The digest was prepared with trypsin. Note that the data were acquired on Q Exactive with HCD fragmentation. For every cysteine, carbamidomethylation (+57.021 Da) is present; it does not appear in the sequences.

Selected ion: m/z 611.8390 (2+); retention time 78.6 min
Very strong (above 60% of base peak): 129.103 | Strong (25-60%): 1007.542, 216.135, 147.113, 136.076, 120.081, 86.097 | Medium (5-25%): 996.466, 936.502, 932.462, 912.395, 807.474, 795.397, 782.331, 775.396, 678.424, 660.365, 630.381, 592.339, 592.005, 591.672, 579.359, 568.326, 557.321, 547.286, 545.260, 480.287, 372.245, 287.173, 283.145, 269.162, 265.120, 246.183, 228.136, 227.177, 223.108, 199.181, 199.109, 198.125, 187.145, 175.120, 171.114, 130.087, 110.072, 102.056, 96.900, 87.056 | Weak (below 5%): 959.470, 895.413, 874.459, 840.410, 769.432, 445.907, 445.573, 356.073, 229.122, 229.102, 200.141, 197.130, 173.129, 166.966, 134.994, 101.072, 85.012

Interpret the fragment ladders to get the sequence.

With a charge of 2+, the precursor at m/z 611.8390 amounts to 1221.663 Da as a neutral molecule.

y series, reading in from the C-terminus, initial value water plus a proton (19.018):
y1 147.113: +128.095 = K
y2 246.183: +99.070 = V
y4 480.287: +234.104 = a gap that fits A + Y, or F + S, or H + P (order open)
y5 579.359: +99.072 = V
y6 678.424: +99.065 = V
y7 807.474: +129.050 = E
y8 936.502: +129.028 = E
y9 1007.542: +71.040 = A
Last y ion to whole peptide (MH+): 215.13 = a gap that fits K + S (order open)

b ions read from the N-terminal end; the starting point is a proton (1.007):
b2 216.135: +215.128 = a gap that fits K + S (order open)
b3 287.173: +71.038 = A
b5 545.260: +258.087 = a gap consistent with E + E

Result: <215.128>AEEVV<234.104>VK, incomplete where a mass is shown.

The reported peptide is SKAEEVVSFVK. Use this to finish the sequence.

SK weighs 215.127, for the gap of 215.128.
SF weighs 234.100, for the gap of 234.104.
Its calculated mass is 1221.661 Da, and the precursor gives 1221.663.

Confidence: 99%
Peak annotations: immonium E (102.056), immonium F (120.081), y1-H2O (129.103), y1-NH3 (130.087), y1 (147.113), b2-H2O (198.125), b2-NH3 (199.109), b2 (216.135), y2 (246.183), b3-H2O (269.162), b3 (287.173), y4 (480.287), b5 (545.260), y10++ (568.326), y5 (579.359), y6 (678.424), y7 (807.474), y8 (936.502), y9 (1007.542)